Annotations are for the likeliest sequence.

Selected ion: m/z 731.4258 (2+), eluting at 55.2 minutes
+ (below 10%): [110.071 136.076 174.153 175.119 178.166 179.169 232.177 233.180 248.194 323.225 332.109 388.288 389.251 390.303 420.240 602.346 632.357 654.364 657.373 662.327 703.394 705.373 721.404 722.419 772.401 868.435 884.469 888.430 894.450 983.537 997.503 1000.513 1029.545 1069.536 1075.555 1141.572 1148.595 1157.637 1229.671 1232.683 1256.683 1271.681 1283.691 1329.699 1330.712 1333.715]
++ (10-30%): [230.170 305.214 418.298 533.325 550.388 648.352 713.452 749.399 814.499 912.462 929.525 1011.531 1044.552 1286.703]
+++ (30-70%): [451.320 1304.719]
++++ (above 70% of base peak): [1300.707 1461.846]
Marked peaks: y1 +K(tmtpro) 451.320 | y2 +V 550.388 | y3 +Y 713.452 | y4 +T 814.499 | y5 +D 929.525 | y6 +D 1044.552 | b1 +(tmtpro)-L 418.298 | b2 +D 533.325 | b3 +D 648.352 | b4 +T 749.399 | b5 +Y 912.462 | b6 +V 1011.531 | b5-H2O 894.450 | a1 390.303 | a4 721.404 | a5 884.469 | a6 983.537 | precursor-H2O++ 722.419 | precursor 1461.846 | internal-DDT 332.109 | Y immonium 136.076 | tag ion 305.214
Proposed peptide: (tmtpro)-LDDTYVK(tmtpro)
Match confidence: 99%
Mods: a TMTpro tag on the N-terminus and a TMTpro tag on K7
Theoretical neutral mass: 1460.8372 Da
Precursor error: -0.1 ppm
Intensity explained: 56%
Bond coverage: 6 of 6
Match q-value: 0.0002
Protein match: DnaJ homolog subfamily C member 7 (Dnajc7, A0A0G2K435)
Location: 408-414
Observed mass: 1460.837 Da

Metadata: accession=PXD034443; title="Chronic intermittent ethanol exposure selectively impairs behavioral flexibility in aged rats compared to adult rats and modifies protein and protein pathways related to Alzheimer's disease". In terms of species, the sample is from Rattus norvegicus. Sample conditions: material: hippocampus; time: aged (70 weeks old at start); tmt mix: ethanol gavage and water gavage rats; fraction: 24. Enzyme: trypsin. Instrument = Q Exactive HF.